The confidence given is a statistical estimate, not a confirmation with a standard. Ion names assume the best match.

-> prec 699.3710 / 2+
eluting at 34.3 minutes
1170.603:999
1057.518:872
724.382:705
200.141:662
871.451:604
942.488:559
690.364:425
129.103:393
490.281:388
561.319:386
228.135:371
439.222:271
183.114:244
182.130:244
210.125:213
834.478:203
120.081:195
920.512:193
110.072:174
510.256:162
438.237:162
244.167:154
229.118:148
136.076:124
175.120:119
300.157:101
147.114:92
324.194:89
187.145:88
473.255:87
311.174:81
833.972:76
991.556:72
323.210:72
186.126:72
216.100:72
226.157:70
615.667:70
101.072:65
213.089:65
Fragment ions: 175.120: y1 +R | 490.281: y4 +PFA | 561.319: y5 +A | 724.382: y6 +Y | 871.451: y7 +F | 942.488: y8 +A | 1057.518: y9 +D | 1170.603: y10 +I | 228.135: b2 +QV | 473.255: y4-NH3 | 210.125: b2-H2O | 323.210: b3-H2O | 324.194: b3-NH3 | 438.237: b4-H2O | 439.222: b4-NH3 | 510.256: b5-NH3 | 101.072: a1 | 200.141: a2 | 690.364: precursor-H2O(2+) | 229.118: ID internal | 300.157: IDA internal | 120.081: Imm-F | 136.076: Imm-Y
What it could be:
* QVIDAFYAPFAR | 99%
Modifications: none; Elemental formula: C67H96N16O17; Mass error: +9.7 ppm; Backbone bonds with an ion: 8 of 11; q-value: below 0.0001; From protein: DNA topoisomerase 1 (topA, A0A8S0X0G0); Taxon: Acididesulfobacillus acetoxydans; Precursor neutral mass: 1396.727 Da

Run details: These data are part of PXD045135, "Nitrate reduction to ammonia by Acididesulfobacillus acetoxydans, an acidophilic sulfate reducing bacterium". The specimen is from Acididesulfobacillus acetoxydans. Experimental condition: strain: DSM 29876; material: cells; medium: anoxic basal medium with glycerol and yeast extract; time: mid-exponential phase; treatment: sulfate as electron acceptor (20 mM sulfate). The peptides result from digestion with trypsin. Peptides were fragmented with HCD and the spectra were recorded on Orbitrap Exploris 480.